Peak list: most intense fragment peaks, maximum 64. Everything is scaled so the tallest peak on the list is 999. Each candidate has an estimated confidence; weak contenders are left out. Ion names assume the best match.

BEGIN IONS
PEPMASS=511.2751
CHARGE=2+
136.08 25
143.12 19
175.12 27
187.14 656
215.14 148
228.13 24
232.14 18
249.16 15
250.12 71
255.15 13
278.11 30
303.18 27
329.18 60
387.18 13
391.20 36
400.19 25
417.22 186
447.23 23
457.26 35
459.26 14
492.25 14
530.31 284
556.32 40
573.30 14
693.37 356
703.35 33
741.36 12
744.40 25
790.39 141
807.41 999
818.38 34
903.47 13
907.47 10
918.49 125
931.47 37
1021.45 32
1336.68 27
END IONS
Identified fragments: y1 (175.12), y2 (232.14), y3 (303.18), y4 (417.22), y5 (530.31), y6 (693.37), y7 (807.41), b2 (215.14), b3 (329.18), b4 (492.25), y4-17 (400.19), y7-17 (790.39), y8-17 (903.47), a2 (187.14), internal LN (228.13), internal NY-28 (250.12), internal NY (278.11), internal LNY (391.20), Y immonium (136.08)
Peptide call: TLNYLNAGR, almost certain, 99%
Chemical formula: C44H72N14O14
Calculated mass: 1020.5352 Da
Precursor error: +0.4 ppm
Matched intensity: 86%
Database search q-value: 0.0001
Order taken from the database: T1-L2

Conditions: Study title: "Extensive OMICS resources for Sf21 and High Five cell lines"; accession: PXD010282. Species in the dataset: Spodoptera frugiperda and Trichoplusia ni. Conditions of this sample: strain: High Five; material: cells; extract: tryptic peptides, high pH reversed-phase prefractionated; method: MaxQuant Andromeda peak list, HCD FTMS. The proteins were cleaved with trypsin. Processing: isotope clusters collapsed and converted to charge 1; other peaks left as measured.